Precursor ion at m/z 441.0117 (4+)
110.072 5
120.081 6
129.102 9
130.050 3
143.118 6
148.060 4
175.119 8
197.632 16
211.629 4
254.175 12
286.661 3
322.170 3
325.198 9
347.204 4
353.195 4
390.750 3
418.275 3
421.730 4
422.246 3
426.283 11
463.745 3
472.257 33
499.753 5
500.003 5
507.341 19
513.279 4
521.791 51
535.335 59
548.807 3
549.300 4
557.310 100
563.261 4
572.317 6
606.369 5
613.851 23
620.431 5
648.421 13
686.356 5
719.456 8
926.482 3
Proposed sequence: PRAPIIAVTRNPQTAR [very high, 99%]
Molecular formula: C76H133N27O21; Calculated mass: 1760.0169 Da; Explained intensity: 75%; Bonds covered: 11 of 15; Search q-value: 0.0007; Protein: Pyruvate kinase PKM (PKM, P14618); Taxon: Homo sapiens
Fragment assignments:
y1: 175.12
b4²⁺: 211.63
y5²⁺: 286.66
b3: 325.20
y3: 347.20
y7²⁺: 421.73
b4: 422.25
y8-NH3²⁺: 463.75
y8²⁺: 472.26
a5: 507.34
y9-NH3²⁺: 513.28
y9²⁺: 521.79
b5: 535.34
y10²⁺: 557.31
y5: 572.32
y11²⁺: 613.85
b6: 648.42
y6: 686.36
b7: 719.46
y8-NH3: 926.48

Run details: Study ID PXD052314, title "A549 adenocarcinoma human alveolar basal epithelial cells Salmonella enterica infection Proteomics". Species listed for the study: Escherichia coli and Homo sapiens. Experimental condition: strain: A549; material: cells. Digestion enzyme: none used. The spectra come from Orbitrap Exploris 480, and fragmentation was by HCD.